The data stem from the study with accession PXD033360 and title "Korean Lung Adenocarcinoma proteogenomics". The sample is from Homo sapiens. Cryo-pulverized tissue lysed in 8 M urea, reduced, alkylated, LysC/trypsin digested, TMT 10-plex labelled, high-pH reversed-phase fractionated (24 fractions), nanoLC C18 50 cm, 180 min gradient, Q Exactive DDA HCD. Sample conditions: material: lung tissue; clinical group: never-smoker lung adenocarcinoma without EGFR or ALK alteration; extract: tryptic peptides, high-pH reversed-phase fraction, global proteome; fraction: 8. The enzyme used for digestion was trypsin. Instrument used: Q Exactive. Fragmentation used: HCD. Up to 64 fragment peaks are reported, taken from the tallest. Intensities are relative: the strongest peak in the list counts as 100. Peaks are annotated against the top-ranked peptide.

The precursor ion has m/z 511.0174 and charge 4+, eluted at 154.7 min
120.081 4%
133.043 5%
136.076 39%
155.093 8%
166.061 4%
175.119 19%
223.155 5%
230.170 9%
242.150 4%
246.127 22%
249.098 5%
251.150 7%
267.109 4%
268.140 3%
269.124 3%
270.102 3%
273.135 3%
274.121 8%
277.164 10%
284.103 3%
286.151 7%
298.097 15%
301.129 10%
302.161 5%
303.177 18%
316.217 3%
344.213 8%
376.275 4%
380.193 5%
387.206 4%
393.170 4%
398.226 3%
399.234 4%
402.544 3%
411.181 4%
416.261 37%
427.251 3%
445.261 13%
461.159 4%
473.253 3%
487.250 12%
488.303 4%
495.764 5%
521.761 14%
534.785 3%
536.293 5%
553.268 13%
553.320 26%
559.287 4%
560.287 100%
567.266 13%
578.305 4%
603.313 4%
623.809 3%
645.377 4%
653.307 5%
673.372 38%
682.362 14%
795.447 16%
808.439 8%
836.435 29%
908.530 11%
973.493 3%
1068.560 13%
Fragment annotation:
175.119	y1 +R
303.177	y2 +Q
416.261	y3 +L
553.320	y4 +H
277.164	y4 2+
682.362	y5 +E
795.447	y6 +L
398.226	y6 2+
908.530	y7 +L
1068.560	y8 +C(+57.02)
534.785	y8 2+
603.313	y9 2+ +H
402.544	y9 3+
344.213	b1 +(+229.16)-N
445.261	b2 +T
560.287	b3 +D
673.372	b4 +L
836.435	b5 +Y
973.493	b6 +H
487.250	b6 2+
567.266	b7 2+ +C(+57.02)
623.809	b8 2+ +L
286.151	y2-NH3
399.234	y3-NH3
536.293	y4-NH3
427.251	b2-H2O
316.217	a1
645.377	a4
808.439	a5
223.155	int. HL-CO
242.150	int. LQ
246.127	int. C(+57.02)L-CO
249.098	int. EH-H2O
251.150	int. HL
267.109	int. EH
270.102	int. HC(+57.02)-CO
273.135	int. YH-CO
274.121	int. C(+57.02)L
298.097	int. HC(+57.02)
301.129	int. YH
380.193	int. LEH
387.206	int. C(+57.02)LL
411.181	int. HC(+57.02)L
461.159	int. YHC(+57.02)
133.043	imm(C(cam))
136.076	imm(Y)
230.170	intact tag
Putative peptide: (+229.16)-NTDLYHC(+57.02)LLEHLQR (confidence 0.99)
Mass error: -0.4 ppm; Explained intensity: 87%; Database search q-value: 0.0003; Neutral mass: 2040.040 Da